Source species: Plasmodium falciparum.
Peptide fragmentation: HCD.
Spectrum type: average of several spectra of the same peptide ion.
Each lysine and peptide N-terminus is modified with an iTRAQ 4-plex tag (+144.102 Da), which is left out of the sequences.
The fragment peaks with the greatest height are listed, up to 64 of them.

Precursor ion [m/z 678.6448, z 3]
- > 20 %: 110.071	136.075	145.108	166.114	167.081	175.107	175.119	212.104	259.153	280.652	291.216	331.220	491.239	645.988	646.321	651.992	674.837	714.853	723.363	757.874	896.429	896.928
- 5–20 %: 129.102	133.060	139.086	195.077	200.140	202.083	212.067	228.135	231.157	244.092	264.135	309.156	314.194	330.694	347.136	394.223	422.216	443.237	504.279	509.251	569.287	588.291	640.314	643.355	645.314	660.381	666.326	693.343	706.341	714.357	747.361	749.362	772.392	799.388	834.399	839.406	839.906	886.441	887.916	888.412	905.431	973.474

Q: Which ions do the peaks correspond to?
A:
* 175.12 = y1
* 331.22 = y2
* 166.11 = y2++
* 660.38 = y5
* 330.69 = y5++
* 569.29 = y9++
* 674.84 = y11++
* 723.36 = y12++
* 259.15 = b1
* 422.22 = b2
* 314.19 = y2-NH3
* 443.24 = y3-NH3
* 643.36 = y5-NH3
* 772.39 = y6-NH3
* 886.44 = y7-NH3
* 973.47 = y8-NH3
* 666.33 = y11-NH3++
* 714.36 = y12-H2O++
* 714.85 = y12-NH3++
* 757.87 = y13-H3PO4++
* 839.41 = y14-H3PO4++
* 491.24 = b3-H3PO4
* 588.29 = b4-H3PO4
* 799.39 = b6-H3PO4
* 231.16 = a1
* 394.22 = a2
* 645.99 = precursor-H3PO4+++
* 202.08 = int(SN)
* 212.10 = int(PN)
* 244.09 = int(NE)
* 309.16 = int(PPN)
* 136.08 = immonium Y
* 145.11 = whole tag
* 646.32 = precursor-H3PO4+++ isotope
* 839.91 = y14-H3PO4++ isotope

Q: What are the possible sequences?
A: NYS[Phospho]PPNFSNESIERR 0.99

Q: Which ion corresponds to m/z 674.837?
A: The ion at m/z 674.837 is y11++, corresponding to the last 11 residues (PNFSNESIERR), charge 2+.

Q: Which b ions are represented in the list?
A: b1 and b2.

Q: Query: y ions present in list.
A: y1, y2, y5, y9, y11 and y12.